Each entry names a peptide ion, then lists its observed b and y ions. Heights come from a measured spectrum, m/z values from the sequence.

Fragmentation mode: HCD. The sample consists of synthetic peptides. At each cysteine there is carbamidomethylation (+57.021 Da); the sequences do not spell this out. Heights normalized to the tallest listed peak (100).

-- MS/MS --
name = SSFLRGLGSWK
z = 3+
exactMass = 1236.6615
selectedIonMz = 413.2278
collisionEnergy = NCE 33
Mass	height	Annotation
147.113	74	y1
175.071	34	b2
333.192	27	y2
402.230	13	y7(2+)
420.224	7	y3
458.772	61	y8(2+)
477.246	17	y4
532.306	100	y9(2+)
575.822	53	y10(2+)
590.330	3	y5
591.325	3	b5
647.351	11	y6
648.346	4	b6
803.452	6	y7
818.452	20	b8
916.536	5	y8

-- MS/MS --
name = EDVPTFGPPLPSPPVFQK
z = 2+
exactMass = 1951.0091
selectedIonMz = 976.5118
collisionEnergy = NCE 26
Mass	height	Annotation
147.113	5	y1
245.077	10	b2
275.171	5	y2
344.145	6	b3
422.240	9	y3
542.246	3	b5
603.848	29	y11(2+)
618.361	3	y5
632.358	3	y12(2+)
689.314	7	b6
705.893	5	y13(2+)
715.414	31	y6
746.336	10	b7
802.446	1	y7
804.943	100	y15(2+)
854.477	8	y16(2+)
899.499	46	y8
1012.583	3	y9
1053.525	6	b10
1109.635	11	y10
1206.688	54	y11
1237.610	3	b12
1263.710	54	y12
1410.778	10	y13
1511.826	4	y14
1530.784	1	b15
1608.878	7	y15

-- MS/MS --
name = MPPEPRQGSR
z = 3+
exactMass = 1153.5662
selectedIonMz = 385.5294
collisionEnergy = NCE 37
Mass	height	Annotation
175.119	15	y1
229.101	1	b2
262.151	2	y2
302.170	2	y5(2+)
319.172	4	y3
350.696	100	y6(2+)
415.217	4	y7(2+)
447.231	9	y4
463.744	56	y8(2+)
512.270	16	y9(2+)
700.385	3	y6
829.427	1	y7
926.480	1	y8